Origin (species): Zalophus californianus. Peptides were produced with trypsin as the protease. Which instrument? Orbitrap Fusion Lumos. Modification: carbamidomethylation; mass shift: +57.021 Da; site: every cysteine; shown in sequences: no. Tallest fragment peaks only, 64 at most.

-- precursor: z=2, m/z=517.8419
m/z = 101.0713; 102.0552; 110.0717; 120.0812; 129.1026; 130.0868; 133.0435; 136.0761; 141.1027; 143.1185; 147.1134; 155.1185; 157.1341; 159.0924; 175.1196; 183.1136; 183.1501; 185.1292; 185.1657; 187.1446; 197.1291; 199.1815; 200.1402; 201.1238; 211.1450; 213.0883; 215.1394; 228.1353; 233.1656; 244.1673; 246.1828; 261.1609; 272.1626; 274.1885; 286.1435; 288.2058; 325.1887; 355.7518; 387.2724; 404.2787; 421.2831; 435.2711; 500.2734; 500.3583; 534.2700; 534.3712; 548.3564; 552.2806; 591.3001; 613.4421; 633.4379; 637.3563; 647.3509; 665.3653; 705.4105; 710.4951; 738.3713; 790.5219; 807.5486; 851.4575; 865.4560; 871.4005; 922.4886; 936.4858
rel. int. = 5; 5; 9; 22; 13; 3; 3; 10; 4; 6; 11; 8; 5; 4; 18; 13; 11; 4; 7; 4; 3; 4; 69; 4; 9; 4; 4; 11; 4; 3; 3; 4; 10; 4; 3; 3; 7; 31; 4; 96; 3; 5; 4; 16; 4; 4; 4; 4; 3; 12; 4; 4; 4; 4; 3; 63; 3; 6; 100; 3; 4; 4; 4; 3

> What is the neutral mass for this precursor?
Evaluating 2 × (m/z − 1.00728) gives 1033.669 Da.

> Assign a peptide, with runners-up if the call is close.
NLPPILLVR
Conf.: 99%
Competing matches: none

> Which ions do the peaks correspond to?
* 175.1196 = y1 +R
* 274.1885 = y2 +V
* 387.2724 = y3 +L
* 500.3583 = y4 +L
* 613.4421 = y5 +I
* 710.4951 = y6 +P
* 355.7518 = y6^2
* 807.5486 = y7 +P
* 404.2787 = y7^2
* 228.1353 = b2 +NL
* 325.1887 = b3 +P
* 790.5219 = y7-17
* 200.1402 = a2
* 183.1501 = internal LP-28
* 211.1450 = internal LP
* 421.2831 = internal LPPI
* 534.3712 = internal PPILL
* 633.4379 = internal PPILLV

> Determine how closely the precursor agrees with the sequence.
The mass error is +4.3 ppm, as the calculated m/z is 517.8397.